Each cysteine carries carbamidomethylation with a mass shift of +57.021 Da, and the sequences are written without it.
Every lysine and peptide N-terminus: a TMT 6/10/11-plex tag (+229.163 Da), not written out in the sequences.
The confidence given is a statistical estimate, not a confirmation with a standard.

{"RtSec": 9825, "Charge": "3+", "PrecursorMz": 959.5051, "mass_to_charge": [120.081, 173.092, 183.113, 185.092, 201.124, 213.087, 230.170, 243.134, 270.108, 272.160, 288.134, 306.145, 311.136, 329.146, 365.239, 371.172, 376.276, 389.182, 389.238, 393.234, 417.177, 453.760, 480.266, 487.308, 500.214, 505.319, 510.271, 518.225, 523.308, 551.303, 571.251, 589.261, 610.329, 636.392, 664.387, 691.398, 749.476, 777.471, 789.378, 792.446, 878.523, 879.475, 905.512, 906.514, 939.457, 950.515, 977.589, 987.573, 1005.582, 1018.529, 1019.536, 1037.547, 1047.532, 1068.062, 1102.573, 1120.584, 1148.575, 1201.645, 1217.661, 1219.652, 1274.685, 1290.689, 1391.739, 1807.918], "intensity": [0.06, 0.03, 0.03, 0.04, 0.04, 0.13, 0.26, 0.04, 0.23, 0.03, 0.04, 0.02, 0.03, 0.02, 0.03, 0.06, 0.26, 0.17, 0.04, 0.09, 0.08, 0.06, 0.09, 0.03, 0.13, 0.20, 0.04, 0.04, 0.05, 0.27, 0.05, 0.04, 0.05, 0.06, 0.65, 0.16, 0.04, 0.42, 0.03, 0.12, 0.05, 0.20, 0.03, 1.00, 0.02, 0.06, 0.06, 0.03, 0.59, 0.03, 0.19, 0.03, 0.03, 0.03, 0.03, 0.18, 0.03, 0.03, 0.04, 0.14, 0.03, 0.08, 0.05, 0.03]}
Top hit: YSALIEVPDGFTAVM(+15.99)SASTWEK - 90%
PTMs: oxidation on M15
Molecular formula: C125[13C]8H204N26[15N]2O40S
Intensity explained: 87%
Bonds covered: 16 of 21
Measured neutral mass: 2875.493 Da
Ion assignments: 376.276 y1+; 505.319 y2+; 691.398 y3+; 792.446 y4+; 879.475 y5+; 950.515 y6+; 1037.547 y7+; 393.234 b1+; 480.266 b2+; 551.303 b3+; 664.387 b4+; 777.471 b5+; 906.514 b6+; 1005.582 b7+; 1217.661 b9+; 1274.685 b10+; 487.308 y2-H2O+; 1019.536 y7-H2O+; 510.271 y7-H2O++; 1120.584 y8-CH4SO+; 1219.652 y9-CH4SO+; 1290.689 y10-CH4SO+; 1391.739 y11-CH4SO+; 1807.918 y15-CH4SO+; 987.573 b7-H2O+; 365.239 a1+; 523.308 a3+; 636.392 a4+; 749.476 a5+; 878.523 a6+; 977.589 a7+; 173.092 internal-TA; 185.092 internal-PD-CO; 213.087 internal-PD; 243.134 internal-IE; 270.108 internal-PDG; 272.160 internal-SAL; 288.134 internal-TW; 306.145 internal-GFT; 417.177 internal-TWE; 518.225 internal-PDGFT; 589.261 internal-PDGFTA; 120.081 imm F; 230.170 intact tag

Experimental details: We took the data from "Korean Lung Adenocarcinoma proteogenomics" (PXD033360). Taxon: Homo sapiens. The sample: material: lung tissue; clinical group: never-smoker lung adenocarcinoma without EGFR or ALK alteration; extract: tryptic peptides, high-pH reversed-phase fraction, global proteome; fraction: 7. The digesting enzyme was trypsin. The mass spectrometer used was Q Exactive, with HCD as the fragmentation method.